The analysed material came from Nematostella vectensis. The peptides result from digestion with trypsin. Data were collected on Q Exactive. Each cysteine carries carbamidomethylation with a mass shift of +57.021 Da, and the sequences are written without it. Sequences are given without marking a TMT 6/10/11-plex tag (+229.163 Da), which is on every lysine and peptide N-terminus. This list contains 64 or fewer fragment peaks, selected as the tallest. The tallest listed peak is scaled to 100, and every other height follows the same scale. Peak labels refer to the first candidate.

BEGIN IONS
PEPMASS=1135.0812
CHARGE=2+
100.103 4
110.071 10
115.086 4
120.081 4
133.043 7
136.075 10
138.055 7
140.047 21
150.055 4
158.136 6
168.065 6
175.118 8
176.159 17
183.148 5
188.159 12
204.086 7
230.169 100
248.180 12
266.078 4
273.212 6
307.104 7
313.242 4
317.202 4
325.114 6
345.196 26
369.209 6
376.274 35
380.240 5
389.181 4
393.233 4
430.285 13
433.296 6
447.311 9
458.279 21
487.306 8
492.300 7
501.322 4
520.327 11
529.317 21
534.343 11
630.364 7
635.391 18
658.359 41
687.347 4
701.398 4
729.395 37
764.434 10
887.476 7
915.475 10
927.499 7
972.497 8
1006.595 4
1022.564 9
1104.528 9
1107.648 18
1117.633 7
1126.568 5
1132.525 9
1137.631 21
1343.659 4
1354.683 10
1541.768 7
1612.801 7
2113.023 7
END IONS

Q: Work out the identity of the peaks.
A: [(376.274, "y1+"), (447.311, "y2+"), (534.343, "y3+"), (635.391, "y4+"), (764.434, "y5+"), (927.499, "y6+"), (1137.631, "y8+"), (1354.683, "y10+"), (345.196, "b1+"), (458.279, "b2+"), (529.317, "b3+"), (658.359, "b4+"), (729.395, "b5+"), (915.475, "b6+"), (972.497, "b7+"), (1132.525, "b8+"), (1022.564, "y7-H2O+"), (317.202, "a1+"), (430.285, "a2+"), (501.322, "a3+"), (630.364, "a4+"), (701.398, "a5+"), (887.476, "a6+"), (1104.528, "a8+"), (1126.568, "precursor-NH3++"), (133.043, "C(cam) immonium"), (136.075, "Y immonium"), (230.169, "intact tag")]

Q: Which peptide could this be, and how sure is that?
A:
1. DLAEAWGCPLYETSAK	secure, 99%

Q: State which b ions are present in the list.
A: b1, b2, b3, b4, b5, b6, b7 and b8.

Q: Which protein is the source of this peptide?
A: small monomeric GTPase (NEMVEDRAFT_v1g195002, A7SZN4), residues 133 to 148.

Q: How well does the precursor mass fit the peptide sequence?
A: Theoretical m/z = 1135.0824, thus error = -1.0 ppm.